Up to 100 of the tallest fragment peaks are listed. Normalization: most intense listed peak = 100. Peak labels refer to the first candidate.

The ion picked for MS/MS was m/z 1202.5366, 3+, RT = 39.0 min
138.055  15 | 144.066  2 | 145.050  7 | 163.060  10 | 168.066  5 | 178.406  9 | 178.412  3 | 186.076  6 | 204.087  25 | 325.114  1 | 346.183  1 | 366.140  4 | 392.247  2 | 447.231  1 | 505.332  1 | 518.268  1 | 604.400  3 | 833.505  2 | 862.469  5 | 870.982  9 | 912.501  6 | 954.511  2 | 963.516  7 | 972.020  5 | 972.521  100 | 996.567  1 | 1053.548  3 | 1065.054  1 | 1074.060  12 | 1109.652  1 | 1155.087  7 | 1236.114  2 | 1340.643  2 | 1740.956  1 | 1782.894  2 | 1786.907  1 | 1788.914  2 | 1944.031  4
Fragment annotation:
- y3 +GNR, 346.183
- y4 +T, 447.231
- y5 +A, 518.268
- b1 +[TMTpro]-S, 392.247
- b2 +L, 505.332
- b3 +V, 604.400
- b5 +TQ, 833.505
- b6 +Y, 996.567
- b7 +L, 1109.652
- HexNAc fragment, 138.055
- HexNAc fragment, 144.066
- HexNAc-2H2O, 168.066
- HexNAc-H2O, 186.076
- HexNAc, 204.087
- HexHexNAc, 366.140
- Y0^2, 870.982
- Y1^2, 972.521
- Y2^2, 1074.060
- Y3^2, 1155.087
- Y4^2, 1236.114
- Y0, 1740.956
- Y1, 1944.031
Sequences that fit:
#1 [TMTpro]-SLVTQYLN[Glycan:HexNAc2Hex9]ATGNR (90%)
Modified residues: a TMTpro tag on the N-terminus and an N-glycan of composition HexNAc2Hex9 on N8
Formula: C139[13C]7H242N22[15N]2O79
Calculated mass: 3604.5832 Da
Intensity explained: 76%
Bond coverage: 9 of 12
Protein match: Amino acid transporter heavy chain SLC3A2 (SLC3A2, P08195)
Residues: 417-429

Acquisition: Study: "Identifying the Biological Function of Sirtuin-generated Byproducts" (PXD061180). Species: Homo sapiens. Sample details: strain: HCT116; material: cell lysate; extract: soluble fraction after 48-58 °C heat gradient; multiplexed treatments: water control, O-acetyl-ADP-ribose, ADP-ribose, nicotinamide, NAD, AMP (1 mM each). Digest: trypsin. Fragment spectra were generated by HCD and measured on Orbitrap Fusion Lumos.